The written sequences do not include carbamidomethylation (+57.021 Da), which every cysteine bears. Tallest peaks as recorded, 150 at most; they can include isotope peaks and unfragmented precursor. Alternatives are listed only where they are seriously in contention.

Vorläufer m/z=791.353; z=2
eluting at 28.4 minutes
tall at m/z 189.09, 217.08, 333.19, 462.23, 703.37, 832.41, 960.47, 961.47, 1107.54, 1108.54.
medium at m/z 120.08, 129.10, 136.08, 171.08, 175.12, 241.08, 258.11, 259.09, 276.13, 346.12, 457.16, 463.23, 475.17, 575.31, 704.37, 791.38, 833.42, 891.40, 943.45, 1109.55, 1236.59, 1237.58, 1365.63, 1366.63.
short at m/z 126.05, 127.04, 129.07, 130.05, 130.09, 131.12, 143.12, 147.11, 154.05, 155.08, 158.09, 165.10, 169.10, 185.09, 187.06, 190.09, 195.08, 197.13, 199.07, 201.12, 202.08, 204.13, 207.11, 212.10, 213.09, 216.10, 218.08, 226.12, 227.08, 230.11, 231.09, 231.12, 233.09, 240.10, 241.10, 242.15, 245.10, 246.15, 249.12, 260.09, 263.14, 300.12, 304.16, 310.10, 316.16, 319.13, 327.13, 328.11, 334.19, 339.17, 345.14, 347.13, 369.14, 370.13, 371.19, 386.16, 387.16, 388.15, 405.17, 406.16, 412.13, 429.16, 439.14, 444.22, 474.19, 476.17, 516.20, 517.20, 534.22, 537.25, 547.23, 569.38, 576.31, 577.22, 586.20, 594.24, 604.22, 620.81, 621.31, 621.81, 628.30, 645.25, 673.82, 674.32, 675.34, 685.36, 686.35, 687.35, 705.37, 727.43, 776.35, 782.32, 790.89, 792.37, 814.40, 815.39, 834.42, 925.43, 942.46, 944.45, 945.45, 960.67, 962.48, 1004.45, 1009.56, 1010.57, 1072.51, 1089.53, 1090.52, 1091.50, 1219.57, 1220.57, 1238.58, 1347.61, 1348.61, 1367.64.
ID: SEQ[+0.9840]EFQEQLESAR
Match probability: 0.99
Modifications: deamidation on Q3; Chemical formula: C65H100N18O28; Share of listed intensity explained: 74%; Bond coverage: 11 of 12; Protein: Methylcrotonoyl-CoA carboxylase subunit alpha, mitochondrial (MCCC1, Q96RQ3); Position in protein: 220-232; Neutral mass: 1580.691 Da
Marked peaks: 120.08 is Imm-F, 158.09 is y1-NH3, 175.12 is y1, 189.09 is a2, 190.09 is a2 M+1, 199.07 is b2-H2O, 217.08 is b2, 218.08 is b2 M+1, 230.11 is internal QE-CO, 240.10 is internal QE-H2O, 241.10 is internal QE-H2O M+1, 242.15 is internal QL, 246.15 is y2, 258.11 is internal QE, 276.13 is internal FQ, 316.16 is y3-NH3, 328.11 is b3-H2O, 333.19 is y3, 334.19 is y3 M+1, 346.12 is b3, 347.13 is b3 M+1, 371.19 is internal EQL, 386.16 is internal QEQ, 387.16 is internal EFQ-H2O, 388.15 is internal Q[+0.9840]EF-H2O, 405.17 is internal EFQ, 406.16 is internal Q[+0.9840]EF, 444.22 is y4-H2O, 457.16 is b4-H2O, 462.23 is y4, 463.23 is y4 M+1, 475.17 is b4, 476.17 is b4 M+1, 575.31 is y5, 576.31 is y5 M+1, 604.22 is b5-H2O, 685.36 is y6-H2O, 686.35 is y6-NH3, 687.35 is y6-NH3 M+1, 703.37 is y6, 704.37 is y6 M+1, 705.37 is y6 M+2, 814.40 is y7-H2O, 815.39 is y7-NH3, 832.41 is y7, 833.42 is y7 M+1, 834.42 is y7 M+2, 942.46 is y8-H2O, 943.45 is y8-NH3, 960.47 is y8, 961.47 is y8 M+1, 962.48 is y8 M+2, 1089.53 is y9-H2O, 1090.52 is y9-NH3, 1107.54 is y9, 1108.54 is y9 M+1, 1109.55 is y9 M+2, 1219.57 is y10-NH3, 1220.57 is y10-NH3 M+1, 1236.59 is y10, 1237.58 is y10 M+1, 1238.58 is y10 M+2, 1347.61 is y11-H2O, 1348.61 is y11-H2O M+1, 1365.63 is y11, 1366.63 is y11 M+1, 1367.64 is y11 M+2

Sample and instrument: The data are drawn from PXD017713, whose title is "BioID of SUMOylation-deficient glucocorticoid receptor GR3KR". The sample was obtained from Homo sapiens. Biotinylated proteins purified on Strep-Tactin beads, eluted with biotin, reduced, alkylated, trypsin digested, C18 cleanup; nanoLC C18 60-min gradient on Orbitrap Elite, DDA top20 CID in ion trap. Sample conditions: strain: Flp-In 293 T-REx; material: cells; genotype: BirA*-GR3KR SUMOylation-deficient glucocorticoid receptor (K277,293,703R), tetracycline-inducible; treatment: dexamethasone; time: 6 h; extract: Strep-Tactin biotin pull-down. Digestion enzyme: trypsin. These are HCD spectra acquired on LTQ Orbitrap Elite.